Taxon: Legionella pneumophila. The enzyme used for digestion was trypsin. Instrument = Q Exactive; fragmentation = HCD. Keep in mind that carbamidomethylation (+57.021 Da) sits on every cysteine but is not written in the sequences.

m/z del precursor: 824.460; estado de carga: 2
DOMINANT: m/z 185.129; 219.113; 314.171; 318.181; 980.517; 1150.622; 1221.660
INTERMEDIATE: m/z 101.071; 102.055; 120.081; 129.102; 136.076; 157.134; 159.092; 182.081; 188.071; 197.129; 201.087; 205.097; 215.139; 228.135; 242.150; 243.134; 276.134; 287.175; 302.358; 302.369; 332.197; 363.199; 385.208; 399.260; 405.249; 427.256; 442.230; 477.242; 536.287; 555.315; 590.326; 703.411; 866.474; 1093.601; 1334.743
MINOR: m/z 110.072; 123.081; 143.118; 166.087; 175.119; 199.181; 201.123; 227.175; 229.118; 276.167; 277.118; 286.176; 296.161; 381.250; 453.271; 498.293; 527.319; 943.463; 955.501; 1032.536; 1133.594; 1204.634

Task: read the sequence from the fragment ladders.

Precursor record: m/z 824.460 | charge 2+ | neutral mass 1646.905 Da.

y series from the C-terminal end, starting value H2O + H+ (19.018):
y1 175.119: +156.101 = R
y2 276.167: +101.048 = T
y3 363.199: +87.032 = S
y4 477.242: +114.043 = N
y5 590.326: +113.084 = L/I
y6 703.411: +113.085 = L/I
y7 866.474: +163.063 = Y
y8 980.517: +114.043 = N
y9 1093.601: +113.084 = L/I
y10 1150.622: +57.021 = G
y11 1221.660: +71.038 = A
y12 1334.743: +113.083 = L/I
Last y ion to whole peptide (MH+): 313.17 = unidentified residues

b-ion series, N-terminus onward, starting at 1.007 (a proton):
b2 185.129: +184.122 = a gap, perhaps A + L/I
b3 314.171: +129.042 = E
b4 427.256: +113.085 = L/I
b5 498.293: +71.037 = A
b6 555.315: +57.022 = G

These singly charged ions give only part of the sequence: (184.122 Da)ELAGLNYLLNSTR. L = Leu or Ile.

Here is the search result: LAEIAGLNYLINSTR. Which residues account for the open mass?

LA accounts for the 184.122 gap (calc. 184.121).
Calculated mass 1646.899 Da; observed 1646.905 Da.

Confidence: 99%
Peak identities: 314.17 b3, 1150.62 y10, 1221.66 y11, 185.13 b2, 980.52 y8, 157.13 a2, 385.21 int AEIA, 477.24 y4, 703.41 y6, 590.33 y5, 866.47 y7, 1093.60 y9, 136.08 imm(Y), 201.09 int AE, 1334.74 y12, 215.14 int EI-28, 243.13 int EI, 427.26 b4, 399.26 a4, 242.15 int IAG, 102.06 imm(E), 555.32 b6, 228.14 int LN, 363.20 y3, 175.12 y1, 227.18 int LI, 199.18 int LI-28, 286.18 a3, 527.32 a6, 498.29 b5, 1204.63 y11-17, 276.17 y2, 1133.59 y10-17, 296.16 b3-18